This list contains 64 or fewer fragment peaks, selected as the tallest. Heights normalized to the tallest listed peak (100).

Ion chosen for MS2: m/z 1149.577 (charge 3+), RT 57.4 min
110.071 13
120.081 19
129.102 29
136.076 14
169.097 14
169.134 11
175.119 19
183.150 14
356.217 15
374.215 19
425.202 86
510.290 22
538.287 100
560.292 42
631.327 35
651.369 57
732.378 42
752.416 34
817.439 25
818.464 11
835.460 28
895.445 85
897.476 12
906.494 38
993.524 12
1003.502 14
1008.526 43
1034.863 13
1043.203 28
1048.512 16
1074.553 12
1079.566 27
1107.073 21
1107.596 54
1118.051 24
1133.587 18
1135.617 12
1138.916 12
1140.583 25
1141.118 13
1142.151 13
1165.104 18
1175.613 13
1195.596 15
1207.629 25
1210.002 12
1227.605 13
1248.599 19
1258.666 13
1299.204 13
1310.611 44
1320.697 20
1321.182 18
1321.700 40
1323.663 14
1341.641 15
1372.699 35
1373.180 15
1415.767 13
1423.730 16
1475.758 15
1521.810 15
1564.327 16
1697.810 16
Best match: (pyro)-QVVDLLTTASSNPLDGGVSDALCQAIYTAWQAR
Est. probability: 90%
Mods: cyclisation to pyroglutamate on the N-terminus
Calculated mass: 3445.6824 Da
Explained intensity: 53%
Protein match: Tetratricopeptide repeat protein (Amuc_0965, B2UQR2)
Location: 127-159
Stretches of unproven order: Q1-D4, T8-N12, P13-A21, Q31-A32
Peak labels: 136.076: Y immonium | 175.119: y1 | 374.215: y3 | 425.202: b4 | 510.290: a5 | 538.287: b5 | 560.292: y4 | 631.327: y5 | 651.369: b6 | 732.378: y6 | 752.416: b7 | 835.460: b8-H2O | 895.445: y7 | 906.494: b9-H2O | 993.524: b10-H2O | 1008.526: y8 | 1079.566: y9 | 1118.051: y21^2 | 1195.596: b12-NH3 | 1207.629: y10 | 1310.611: y11 | 1423.730: y12

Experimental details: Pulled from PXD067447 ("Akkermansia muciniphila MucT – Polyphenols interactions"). Organism: Akkermansia muciniphila ATCC BAA-835. The peptides result from digestion with trypsin. The measurements used Orbitrap Exploris 480 as the mass spectrometer and HCD for fragmentation.